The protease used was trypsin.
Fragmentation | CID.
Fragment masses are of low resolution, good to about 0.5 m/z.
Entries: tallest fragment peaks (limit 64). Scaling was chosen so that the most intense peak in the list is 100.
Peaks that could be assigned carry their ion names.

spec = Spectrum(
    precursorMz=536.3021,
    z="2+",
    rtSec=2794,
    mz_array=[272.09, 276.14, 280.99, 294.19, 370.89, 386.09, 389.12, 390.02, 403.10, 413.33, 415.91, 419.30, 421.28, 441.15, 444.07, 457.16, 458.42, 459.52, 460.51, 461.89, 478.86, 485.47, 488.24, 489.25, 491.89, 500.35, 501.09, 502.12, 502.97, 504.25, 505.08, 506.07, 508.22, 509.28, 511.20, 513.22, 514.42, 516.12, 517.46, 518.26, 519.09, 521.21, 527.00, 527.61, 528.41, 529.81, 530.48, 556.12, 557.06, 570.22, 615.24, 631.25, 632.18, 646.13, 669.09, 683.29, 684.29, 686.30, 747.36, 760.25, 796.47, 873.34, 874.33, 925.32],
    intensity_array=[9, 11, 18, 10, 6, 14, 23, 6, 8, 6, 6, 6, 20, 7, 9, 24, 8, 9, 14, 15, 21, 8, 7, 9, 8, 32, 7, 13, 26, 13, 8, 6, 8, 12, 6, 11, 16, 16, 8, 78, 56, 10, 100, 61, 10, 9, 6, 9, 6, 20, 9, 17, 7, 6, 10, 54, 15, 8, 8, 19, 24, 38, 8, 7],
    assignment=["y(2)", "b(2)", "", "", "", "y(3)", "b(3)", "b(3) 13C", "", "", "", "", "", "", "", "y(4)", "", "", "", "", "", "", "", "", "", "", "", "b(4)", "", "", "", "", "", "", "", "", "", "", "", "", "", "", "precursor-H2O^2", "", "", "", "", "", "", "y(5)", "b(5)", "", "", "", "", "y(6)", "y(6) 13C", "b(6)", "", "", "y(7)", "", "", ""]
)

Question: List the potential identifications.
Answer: M(ox)QILLANPR
Match confidence: high

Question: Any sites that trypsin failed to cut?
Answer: None.